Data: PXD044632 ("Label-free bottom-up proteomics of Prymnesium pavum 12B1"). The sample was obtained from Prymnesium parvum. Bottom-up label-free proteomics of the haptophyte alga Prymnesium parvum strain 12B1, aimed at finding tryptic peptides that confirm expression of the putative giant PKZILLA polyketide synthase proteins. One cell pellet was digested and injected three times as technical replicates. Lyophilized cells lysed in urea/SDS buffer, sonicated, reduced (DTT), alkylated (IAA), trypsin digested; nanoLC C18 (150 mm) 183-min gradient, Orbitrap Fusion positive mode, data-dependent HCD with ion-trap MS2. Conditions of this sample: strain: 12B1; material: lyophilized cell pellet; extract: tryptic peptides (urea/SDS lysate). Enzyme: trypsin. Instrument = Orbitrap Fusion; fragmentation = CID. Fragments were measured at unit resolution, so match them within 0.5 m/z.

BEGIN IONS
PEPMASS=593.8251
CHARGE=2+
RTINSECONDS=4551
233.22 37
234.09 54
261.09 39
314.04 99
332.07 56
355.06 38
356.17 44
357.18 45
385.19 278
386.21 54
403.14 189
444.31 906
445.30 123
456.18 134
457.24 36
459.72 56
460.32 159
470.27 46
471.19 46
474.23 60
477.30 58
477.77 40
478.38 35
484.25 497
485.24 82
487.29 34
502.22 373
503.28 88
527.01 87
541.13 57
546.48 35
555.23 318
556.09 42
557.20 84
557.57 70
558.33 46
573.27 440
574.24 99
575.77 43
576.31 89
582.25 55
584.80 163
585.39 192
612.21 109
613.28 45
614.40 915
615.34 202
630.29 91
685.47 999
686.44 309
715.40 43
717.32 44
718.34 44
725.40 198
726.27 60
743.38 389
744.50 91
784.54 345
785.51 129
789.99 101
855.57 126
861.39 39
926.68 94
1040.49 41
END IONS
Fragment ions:
234.09 → y2 +SK
444.31 → y4 +PL
614.40 → y6 +GL
685.47 → y7 +A
784.54 → y8 +V
855.57 → y9 +A
926.68 → y10 +A
261.09 → b2 +EM
332.07 → b3 +A
403.14 → b4 +A
502.22 → b5 +V
573.27 → b6 +A
630.29 → b7 +G
743.38 → b8 +L
1040.49 → b11 +PLS
314.04 → b3-H2O
385.19 → b4-H2O
484.25 → b5-H2O
555.23 → b6-H2O
612.21 → b7-H2O
725.40 → b8-H2O
233.22 → a2
474.23 → a5
715.40 → a8
584.80 → parent-H2O^2
386.21 → b4-H2O iso1
445.30 → y4 iso1
485.24 → b5-H2O iso1
503.28 → b5 iso1
556.09 → b6-H2O iso1
574.24 → b6 iso1
613.28 → b7-H2O iso1
615.34 → y6 iso1
686.44 → y7 iso1
726.27 → b8-H2O iso1
744.50 → b8 iso1
785.51 → y8 iso1
Plausible peptides:
#1 EMAAVAGLPLSK - 0.99
Formula: C52H91N13O16S | Theoretical neutral mass: 1185.6427 Da | Cleavages seen: 9 of 11 | Species: Prymnesium parvum | Measured neutral mass: 1185.636 Da